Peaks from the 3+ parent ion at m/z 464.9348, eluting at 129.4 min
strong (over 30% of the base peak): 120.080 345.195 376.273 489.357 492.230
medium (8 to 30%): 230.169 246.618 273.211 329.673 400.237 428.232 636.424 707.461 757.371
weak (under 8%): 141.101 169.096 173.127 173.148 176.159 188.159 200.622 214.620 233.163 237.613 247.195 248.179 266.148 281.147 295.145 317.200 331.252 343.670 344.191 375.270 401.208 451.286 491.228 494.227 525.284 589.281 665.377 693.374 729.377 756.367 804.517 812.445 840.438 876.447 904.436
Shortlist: {"[TMT6plex]-DM[Oxidation]PPAFIK[TMT6plex]": "99%"}
Elemental formula: C59[13C]8H107N11[15N]2O16S
Calculated mass: 1391.7889 Da
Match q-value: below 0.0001
Precursor neutral mass: 1391.783 Da
Fragment matches: Imm-F 120.080; internal PA-CO 141.101; internal PA 169.096; cleaved tag 230.169; internal PPA 266.148; a1 317.200; b1 345.195; y1 376.273; b2-CH4SO 428.232; y6(2+) 451.286; y2 489.357; b2 492.230; b3-CH4SO 525.284; b3 589.281; y3 636.424; b5-CH4SO 693.374; y4 707.461; a5 729.377; b5 757.371; y5 804.517; b6-CH4SO 840.438; a6 876.447; b6 904.436

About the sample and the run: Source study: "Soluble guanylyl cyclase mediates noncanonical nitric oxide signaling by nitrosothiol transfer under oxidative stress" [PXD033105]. The study's record names Mus musculus and Rattus norvegicus. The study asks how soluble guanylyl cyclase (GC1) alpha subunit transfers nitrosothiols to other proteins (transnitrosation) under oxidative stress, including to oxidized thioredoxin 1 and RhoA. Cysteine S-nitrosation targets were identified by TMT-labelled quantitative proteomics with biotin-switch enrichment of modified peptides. For digestion, trypsin was used. Analysis was carried out on Q Exactive HF.